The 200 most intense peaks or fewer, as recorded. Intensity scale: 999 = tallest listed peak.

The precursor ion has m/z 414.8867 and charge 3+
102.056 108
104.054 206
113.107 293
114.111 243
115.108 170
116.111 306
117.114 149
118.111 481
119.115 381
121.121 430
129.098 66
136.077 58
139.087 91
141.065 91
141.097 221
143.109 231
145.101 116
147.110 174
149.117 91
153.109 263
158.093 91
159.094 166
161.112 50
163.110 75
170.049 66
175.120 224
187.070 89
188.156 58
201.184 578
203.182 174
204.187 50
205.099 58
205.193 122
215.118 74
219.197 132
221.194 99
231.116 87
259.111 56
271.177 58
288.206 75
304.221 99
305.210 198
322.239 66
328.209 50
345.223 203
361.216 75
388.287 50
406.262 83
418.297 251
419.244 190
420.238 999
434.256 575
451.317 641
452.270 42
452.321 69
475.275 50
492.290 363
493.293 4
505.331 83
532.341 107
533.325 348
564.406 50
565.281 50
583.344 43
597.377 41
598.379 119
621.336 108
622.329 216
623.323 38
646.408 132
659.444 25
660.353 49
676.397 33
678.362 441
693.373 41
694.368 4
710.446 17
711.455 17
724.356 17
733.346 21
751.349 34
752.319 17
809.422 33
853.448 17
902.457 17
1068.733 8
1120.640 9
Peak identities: y1+ at 175.120, y2+ at 288.206, y3+ at 345.223, y4+ at 492.290, y5+ at 621.336, y6+ at 678.362, b1+ at 434.256, b3+ at 622.329, b4+ at 751.349, y1-NH3+ at 158.093, y2-NH3+ at 271.177, y4-NH3+ at 475.275, y6-H2O+ at 660.353, b4-H2O+ at 733.346, a1+ at 406.262, Imm-E at 102.056, Imm-M at 104.054, tag reporter at 113.107, tag reporter at 114.111, tag reporter at 115.108, tag reporter at 116.111, tag reporter at 117.114, tag reporter at 118.111, tag reporter at 119.115, tag reporter at 121.121, y4+ isotope at 493.293
Likeliest peptide: [iTRAQ8plex]-EMGEFGLR 0.99
Modifications: an iTRAQ 8-plex tag on the N-terminus | Share of listed intensity explained: 42% | Bond coverage: 7 of 7 | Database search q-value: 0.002 | Neutral mass: 1241.638 Da | Order not fixed by the main ion series: none

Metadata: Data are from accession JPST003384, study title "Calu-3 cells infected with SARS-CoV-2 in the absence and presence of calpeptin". The sample was taken from Homo sapiens. Conditions of this sample: strain: Calu-3; material: cells. The digestion used trypsin. MS instrument: TripleTOF 5600.